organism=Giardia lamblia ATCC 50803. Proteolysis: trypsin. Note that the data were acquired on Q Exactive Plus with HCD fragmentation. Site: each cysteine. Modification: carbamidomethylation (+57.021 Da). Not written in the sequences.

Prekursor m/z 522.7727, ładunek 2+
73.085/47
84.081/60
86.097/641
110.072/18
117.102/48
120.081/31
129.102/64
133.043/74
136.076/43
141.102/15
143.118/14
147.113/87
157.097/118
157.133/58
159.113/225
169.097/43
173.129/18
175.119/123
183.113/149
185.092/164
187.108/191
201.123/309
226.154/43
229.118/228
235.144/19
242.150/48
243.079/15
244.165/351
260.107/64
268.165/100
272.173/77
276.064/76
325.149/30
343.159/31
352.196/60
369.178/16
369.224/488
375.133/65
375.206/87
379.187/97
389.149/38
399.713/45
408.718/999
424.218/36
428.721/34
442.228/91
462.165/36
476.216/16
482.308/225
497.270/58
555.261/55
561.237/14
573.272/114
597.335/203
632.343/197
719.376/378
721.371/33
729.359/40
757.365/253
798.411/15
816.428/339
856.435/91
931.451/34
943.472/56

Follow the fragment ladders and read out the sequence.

Precursor m/z 522.7727 at 2+ works out to 1043.531 Da neutral mass.

y ions in order from the C-terminus, measured from water plus a proton (19.018):
y1 147.113: +128.095 = K
y2 244.165: +97.052 = P
y3 375.206: +131.041 = M
y? 632.343: +257.137 = a gap, perhaps E + K, or R + T
y? 719.376: +87.033 = S
y? 816.428: +97.052 = P
y? 931.451: +115.023 = D
Difference between MH+ and the last y ion: 113.09 = L/I

That gives LDPS[257.137 Da]MPK; these steps do not settle the rest. Mass does not tell L from I, so L stands for either.

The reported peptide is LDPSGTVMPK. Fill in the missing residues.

257.137 Da is GTV, whose residues add up to 257.138.
Its calculated mass is 1043.532 Da, and the precursor gives 1043.531.

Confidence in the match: confident
Ion assignments: 147.113 y1, 244.165 y2, 375.206 y3, 632.343 y6, 719.376 y7, 816.428 y8, 408.718 y8^2, 931.451 y9, 229.118 b2, 129.102 y1-18, 226.154 y2-18, 798.411 y8-18, 399.713 y8-18^2, 201.123 a2, 157.097 internal-PS-28, 185.092 internal-PS, 343.159 internal-PSGT, 442.228 internal-PSGTV, 573.272 internal-PSGTVM, 84.081 K-17 immonium, 86.097 L/I immonium
Likely co-fragmented peptide: VSVCDIPPR (2+, m/z 521.77): 175.119 y1, 187.108 b2, 272.173 y2, 369.224 y3, 482.308 y4, 561.237 b5, 597.335 y5, 757.365 y6, 856.435 y7, 943.472 y8